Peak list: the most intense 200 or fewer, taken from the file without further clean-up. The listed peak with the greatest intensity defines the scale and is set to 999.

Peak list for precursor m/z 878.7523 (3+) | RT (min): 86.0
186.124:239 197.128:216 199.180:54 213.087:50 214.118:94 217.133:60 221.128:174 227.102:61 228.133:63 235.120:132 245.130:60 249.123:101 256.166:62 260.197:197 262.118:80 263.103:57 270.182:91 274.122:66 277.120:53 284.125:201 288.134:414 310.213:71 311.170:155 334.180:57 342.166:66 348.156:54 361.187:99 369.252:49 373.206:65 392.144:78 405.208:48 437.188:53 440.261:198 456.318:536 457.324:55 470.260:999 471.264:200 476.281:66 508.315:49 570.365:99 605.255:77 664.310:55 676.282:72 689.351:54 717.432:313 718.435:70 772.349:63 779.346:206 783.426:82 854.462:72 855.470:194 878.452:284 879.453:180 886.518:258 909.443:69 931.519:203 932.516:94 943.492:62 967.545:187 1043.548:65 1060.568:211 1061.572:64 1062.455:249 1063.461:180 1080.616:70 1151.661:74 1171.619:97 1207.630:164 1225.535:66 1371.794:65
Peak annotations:
260.197: y2
270.182: b3
284.125: int PDA
310.213: int PVI
311.170: int NPV
361.187: int VFN
392.144: int FED
456.318: y4
457.324: y4 M+1
570.365: y5
664.310: b6
717.432: y6
718.435: y6 M+1
779.346: b7
931.519: y8
932.516: y8 M+1
1043.548: y9-NH3
1060.568: y9
1061.572: y9 M+1
1062.455: b10
1063.461: b10 M+1
1207.630: y10
1225.535: b11
Top candidate: VGIYAC(cam)DPDAYTTFEDVFNPVIK - confident, 99%
Elemental formula: C121H176N26O38S
Mass error: -0.3 ppm
Explained intensity: 37%
Backbone bonds with an ion: 12 of 22
Protein: Arginine kinase (DPMN_045310, A0A9D4I1A3)
Position in protein: 470-492
Protein's organism: Dreissena polymorpha
Measured neutral mass: 2633.235 Da

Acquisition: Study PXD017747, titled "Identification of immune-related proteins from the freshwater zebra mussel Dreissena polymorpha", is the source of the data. This one is from Dreissena polymorpha. The peptides result from digestion with trypsin. Instrument: Q Exactive HF.